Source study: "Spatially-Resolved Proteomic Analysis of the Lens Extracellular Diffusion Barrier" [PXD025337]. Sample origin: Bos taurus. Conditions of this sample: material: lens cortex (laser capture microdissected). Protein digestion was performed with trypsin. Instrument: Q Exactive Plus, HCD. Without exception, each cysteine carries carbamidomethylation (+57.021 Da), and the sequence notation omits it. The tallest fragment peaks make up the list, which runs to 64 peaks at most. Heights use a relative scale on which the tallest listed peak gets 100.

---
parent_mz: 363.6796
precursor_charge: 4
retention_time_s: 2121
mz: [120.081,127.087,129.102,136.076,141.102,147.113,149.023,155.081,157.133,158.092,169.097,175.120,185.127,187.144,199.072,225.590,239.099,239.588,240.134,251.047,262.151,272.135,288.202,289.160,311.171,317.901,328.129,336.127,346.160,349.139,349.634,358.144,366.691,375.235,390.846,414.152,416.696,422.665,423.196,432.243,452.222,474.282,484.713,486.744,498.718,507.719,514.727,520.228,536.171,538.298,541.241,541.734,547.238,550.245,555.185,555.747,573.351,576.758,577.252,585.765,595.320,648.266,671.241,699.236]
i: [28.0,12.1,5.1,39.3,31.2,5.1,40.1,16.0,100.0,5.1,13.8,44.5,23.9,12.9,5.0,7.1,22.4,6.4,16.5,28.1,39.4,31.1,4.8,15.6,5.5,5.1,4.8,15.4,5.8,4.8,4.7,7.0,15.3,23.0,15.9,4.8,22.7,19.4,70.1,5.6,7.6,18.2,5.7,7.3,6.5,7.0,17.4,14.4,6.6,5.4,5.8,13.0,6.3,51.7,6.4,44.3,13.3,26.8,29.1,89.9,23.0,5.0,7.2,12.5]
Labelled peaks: y1 175.12, y2 289.16, y3 452.22, y7++ 422.67, y9++ 514.73, y10++ 550.25, y11++ 585.77, b2 185.13, y1-NH3 158.09, y2-NH3 272.14, y7-NH3++ 414.15, y10-H2O++ 541.24, y10-NH3++ 541.73, y11-H2O++ 576.76, y11-NH3++ 577.25, a2 157.13, int(GP-CO) 127.09, int(PA-CO) 141.10, int(GP) 155.08, int(PA) 169.10, int(PAA) 240.13, int(PAAA) 311.17, imm(Y) 136.08
Proposed peptides:
1) ALPAAAIEGPAYNR and a calcium ion in place of two protons (+37.947 Da), position not fixed by the fragments | highly likely, 90%
Organism: Bos taurus